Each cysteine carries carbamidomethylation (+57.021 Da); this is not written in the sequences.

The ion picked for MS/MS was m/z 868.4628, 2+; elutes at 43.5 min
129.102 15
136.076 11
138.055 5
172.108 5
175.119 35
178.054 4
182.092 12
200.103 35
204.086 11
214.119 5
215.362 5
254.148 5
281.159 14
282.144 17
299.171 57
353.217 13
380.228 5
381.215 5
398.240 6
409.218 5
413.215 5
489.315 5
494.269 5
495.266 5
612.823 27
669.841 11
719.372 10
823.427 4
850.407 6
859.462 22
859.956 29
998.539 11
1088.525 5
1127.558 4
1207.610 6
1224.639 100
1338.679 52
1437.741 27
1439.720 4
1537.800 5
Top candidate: QAVVNPENTFFSVKR
ID confidence: very high
Competing matches: none
PTMs: none; Monoisotopic mass: 1734.9053 Da; Precursor error: +3.3 ppm; Intensity explained: 82%; Backbone bonds with an ion: 7 of 14; Residues the ladder does not order: Q1-A2, P6-E7, N8-F11, S12-K14
Peaks accounted for: 1224.639 y10, 299.171 b3, 1338.679 y11, 200.103 b2, 175.119 y1, 859.956 precursor-NH3++, 1437.741 y12, 612.823 y10++, 859.462 precursor-H2O++, 282.144 b3-NH3, 281.159 b3-H2O, 182.092 b2-H2O, 669.841 y11++, 998.539 y8, 719.372 y12++, 398.240 b4, 1207.610 y10-NH3, 489.315 y4, 494.269 b5-H2O, 172.108 a2, 381.215 b4-NH3, 380.228 b4-H2O, 214.119 internal VN

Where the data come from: Pellets lysed in LDS buffer with bead-beating, short SDS-PAGE, single-band in-gel reduction, iodoacetamide alkylation and trypsin digestion. NanoLC C18 60 min gradient on a Q Exactive HF, Top20 data-dependent acquisition, spectral counting. Experimental condition: organism: Frankia alni; strain: ACN14a. For digestion, trypsin was used. Instrument of acquisition: Q Exactive HF.